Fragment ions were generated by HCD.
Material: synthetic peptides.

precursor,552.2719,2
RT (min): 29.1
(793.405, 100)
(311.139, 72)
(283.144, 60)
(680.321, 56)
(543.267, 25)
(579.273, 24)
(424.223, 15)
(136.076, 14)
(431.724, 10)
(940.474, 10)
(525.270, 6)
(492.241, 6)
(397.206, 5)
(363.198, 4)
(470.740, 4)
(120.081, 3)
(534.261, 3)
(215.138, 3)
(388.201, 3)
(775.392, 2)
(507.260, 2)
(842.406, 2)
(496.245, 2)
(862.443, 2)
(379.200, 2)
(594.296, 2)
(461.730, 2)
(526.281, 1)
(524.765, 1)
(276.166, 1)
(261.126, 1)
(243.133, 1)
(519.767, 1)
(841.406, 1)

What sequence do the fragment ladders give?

The neutral mass of the precursor (m/z 552.2719, 2+) is 1102.529 Da.

y ladder as read from the C-terminus, with water plus a proton (19.018) as the base:
y2 276.166: +257.148 = a gap, perhaps E + K, or R + T
y3 363.198: +87.032 = S
y4 492.241: +129.043 = E
y5 579.273: +87.032 = S
y6 680.321: +101.048 = T
y7 793.405: +113.084 = L/I
y8 940.474: +147.069 = F
What is left from the last y ion to MH+: 163.06 = Y

b series, read from the N-terminus, beginning at a proton (1.007):
b2 311.139: +310.132 = a gap, perhaps F + Y
b3 424.223: +113.084 = L/I
b4 525.270: +101.047 = T

Partial sequence: YFLTSES<gap 257.148>. Read L as L or I.

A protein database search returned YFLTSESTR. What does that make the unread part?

257.148: TR, 257.149 by calculation
The whole peptide comes to 1102.529 Da, against 1102.529 measured.

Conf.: 0.99
Marked peaks:
m/z 793.405: y7
m/z 311.139: b2
m/z 283.144: a2
m/z 680.321: y6
m/z 543.267: precursor-H2O(2+)
m/z 579.273: y5
m/z 424.223: b3
m/z 136.076: imm(Y)
m/z 940.474: y8
m/z 525.270: b4
m/z 492.241: y4
m/z 397.206: y7(2+)
m/z 363.198: y3
m/z 470.740: y8(2+)
m/z 120.081: imm(F)
m/z 215.138: int LT
m/z 388.201: y7-H2O(2+)
m/z 775.392: y7-H2O
m/z 507.260: b4-H2O
m/z 594.296: b5-H2O
m/z 461.730: y8-H2O(2+)
m/z 276.166: y2